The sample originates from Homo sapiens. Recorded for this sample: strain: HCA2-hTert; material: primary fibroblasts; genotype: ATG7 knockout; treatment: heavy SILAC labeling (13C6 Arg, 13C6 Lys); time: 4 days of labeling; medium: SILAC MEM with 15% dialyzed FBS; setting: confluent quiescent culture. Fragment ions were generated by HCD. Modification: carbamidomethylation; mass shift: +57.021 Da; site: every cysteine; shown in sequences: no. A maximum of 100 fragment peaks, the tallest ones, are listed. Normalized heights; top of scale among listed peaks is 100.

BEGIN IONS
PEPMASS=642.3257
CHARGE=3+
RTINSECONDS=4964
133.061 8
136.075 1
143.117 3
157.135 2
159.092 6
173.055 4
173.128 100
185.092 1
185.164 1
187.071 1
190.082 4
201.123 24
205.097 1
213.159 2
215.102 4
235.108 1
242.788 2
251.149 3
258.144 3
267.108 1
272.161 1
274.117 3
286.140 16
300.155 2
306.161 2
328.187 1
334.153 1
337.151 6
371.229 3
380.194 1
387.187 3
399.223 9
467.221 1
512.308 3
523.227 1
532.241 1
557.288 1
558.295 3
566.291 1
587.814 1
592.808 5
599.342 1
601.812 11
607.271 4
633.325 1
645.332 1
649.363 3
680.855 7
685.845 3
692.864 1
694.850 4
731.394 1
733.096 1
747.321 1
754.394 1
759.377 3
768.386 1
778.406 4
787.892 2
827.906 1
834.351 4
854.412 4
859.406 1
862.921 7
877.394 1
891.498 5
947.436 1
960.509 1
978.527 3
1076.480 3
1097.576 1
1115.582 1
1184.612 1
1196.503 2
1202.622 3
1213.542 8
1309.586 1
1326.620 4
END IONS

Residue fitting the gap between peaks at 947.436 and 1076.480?
Peak-to-peak difference 129.044; matches glutamate (E), residue mass 129.043.

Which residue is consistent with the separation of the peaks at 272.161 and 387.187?
The residue mass of aspartate (D) is 115.027, which matches the gap of 115.026.

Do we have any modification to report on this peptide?
No, there is none to report.

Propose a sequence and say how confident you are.
SLADVIIHEISHSWFGN
How sure: near certain

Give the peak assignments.
133.061 y1, 159.092 Imm-W, 173.055 y2-NH3, 173.128 a2, 185.164 internal-VI-CO, 187.071 internal-AD, 190.082 y2, 201.123 b2, 205.097 internal-FG, 213.159 internal-VI, 215.102 internal-DV, 251.149 internal-IH, 267.108 internal-HE, 272.161 b3, 274.117 internal-SW, 286.140 internal-ADV, 300.155 internal-LAD, 306.161 internal-WF-CO, 328.187 internal-DVI, 334.153 internal-WF, 337.151 y3, 380.194 internal-IHE, 387.187 b4, 399.223 internal-LADV, 523.227 y4, 599.342 b6, 607.271 y10(2+), 692.864 b13-H2O(2+), 747.321 y6, 834.351 y7, 854.412 y15-NH3(2+), 862.921 y15(2+), 947.436 y8, 960.509 b9-H2O, 978.527 b9, 1076.480 y9, 1196.503 y10-NH3, 1213.542 y10, 1309.586 y11-NH3, 1326.620 y11

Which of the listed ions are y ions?
y1, y2, y3, y4, y6, y7, y8, y9, y10, y11 and y15.